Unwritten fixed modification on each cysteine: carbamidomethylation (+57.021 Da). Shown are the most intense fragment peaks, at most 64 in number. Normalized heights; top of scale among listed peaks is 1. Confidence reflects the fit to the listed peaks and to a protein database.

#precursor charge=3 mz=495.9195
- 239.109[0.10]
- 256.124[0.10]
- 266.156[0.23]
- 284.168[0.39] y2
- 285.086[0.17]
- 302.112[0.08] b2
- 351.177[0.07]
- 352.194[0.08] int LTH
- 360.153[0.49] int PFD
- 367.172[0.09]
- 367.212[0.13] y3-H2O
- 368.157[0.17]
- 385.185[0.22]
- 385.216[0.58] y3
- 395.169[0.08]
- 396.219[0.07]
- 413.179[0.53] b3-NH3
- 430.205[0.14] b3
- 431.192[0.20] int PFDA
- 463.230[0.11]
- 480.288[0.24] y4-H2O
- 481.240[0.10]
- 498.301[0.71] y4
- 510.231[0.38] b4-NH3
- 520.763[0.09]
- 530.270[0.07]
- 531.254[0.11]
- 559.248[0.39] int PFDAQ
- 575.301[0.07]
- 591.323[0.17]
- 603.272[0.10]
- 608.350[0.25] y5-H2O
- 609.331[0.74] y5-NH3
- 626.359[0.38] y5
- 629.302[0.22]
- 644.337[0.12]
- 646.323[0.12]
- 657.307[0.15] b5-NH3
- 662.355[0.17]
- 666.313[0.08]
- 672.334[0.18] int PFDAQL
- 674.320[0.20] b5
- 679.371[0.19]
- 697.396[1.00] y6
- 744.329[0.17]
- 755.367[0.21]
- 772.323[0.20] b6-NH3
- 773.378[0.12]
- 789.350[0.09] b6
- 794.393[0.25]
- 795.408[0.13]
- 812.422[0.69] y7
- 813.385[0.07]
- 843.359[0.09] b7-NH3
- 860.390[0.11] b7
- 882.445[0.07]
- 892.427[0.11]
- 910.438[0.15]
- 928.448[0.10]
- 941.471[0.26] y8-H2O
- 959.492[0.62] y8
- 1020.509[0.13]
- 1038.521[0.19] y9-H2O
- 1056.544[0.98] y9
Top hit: WDKPFDAQLTHK (99%)
Mods: none
Error: -3.1 ppm
Share of listed intensity explained: 70%
Backbone bonds with an ion: 9 of 11
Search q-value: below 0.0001
Neutral mass: 1484.737 Da

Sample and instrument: Cleavage enzyme: trypsin. MS/MS acquired on timsTOF Pro.